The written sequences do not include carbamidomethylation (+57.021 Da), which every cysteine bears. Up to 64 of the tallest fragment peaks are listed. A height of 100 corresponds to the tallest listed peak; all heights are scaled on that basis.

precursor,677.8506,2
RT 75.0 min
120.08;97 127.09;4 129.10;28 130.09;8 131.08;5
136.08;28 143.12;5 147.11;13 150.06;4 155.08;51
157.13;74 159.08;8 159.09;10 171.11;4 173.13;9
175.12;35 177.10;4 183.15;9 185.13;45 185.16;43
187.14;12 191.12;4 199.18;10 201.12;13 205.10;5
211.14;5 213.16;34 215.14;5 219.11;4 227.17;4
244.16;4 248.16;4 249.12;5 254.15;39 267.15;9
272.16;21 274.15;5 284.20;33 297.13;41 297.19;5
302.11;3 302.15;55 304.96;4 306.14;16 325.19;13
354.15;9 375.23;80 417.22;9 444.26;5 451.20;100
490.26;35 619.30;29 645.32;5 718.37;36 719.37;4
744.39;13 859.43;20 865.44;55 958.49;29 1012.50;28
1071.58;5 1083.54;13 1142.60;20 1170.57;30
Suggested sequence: ALSAFFVEN[Deamidated]SLR
Estimated confidence: very strong
Modifications: deamidation on N9 | Elemental formula: C62H95N15O19 | Calculated monoisotopic mass: 1353.6929 Da | Error: -4.6 ppm | Backbone bonds with an ion: 9 of 11 | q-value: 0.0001 | Protein match: Conserved oligomeric Golgi complex subunit 6 (Cog6, Q8R3I3) | Position in protein: 59-70 | Protein's organism: Mus musculus | Observed mass: 1353.687 Da
Peak identities: imm. F (120.08), y3 (375.23), a2 (157.13), b8 (865.44), b2 (185.13), b3-18 (254.15), y6 (718.37), y1 (175.12), b5 (490.26), y10 (1170.57), y5 (619.30), y8 (1012.50), b3 (272.16), int SAF (306.14), y9 (1083.54), b4-18 (325.19), int LS (201.12), int LS-28 (173.13), int SA (159.08), int SA-28 (131.08), int AF-28 (191.12), a3 (244.16), int AF (219.11)

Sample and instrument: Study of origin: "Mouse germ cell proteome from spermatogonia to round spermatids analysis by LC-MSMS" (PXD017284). Source organism: Mus musculus. The sample: material: male germ cells; fraction: fraction 3. The digesting enzyme was trypsin. Tandem mass spectra were obtained on Q Exactive HF by means of HCD fragmentation.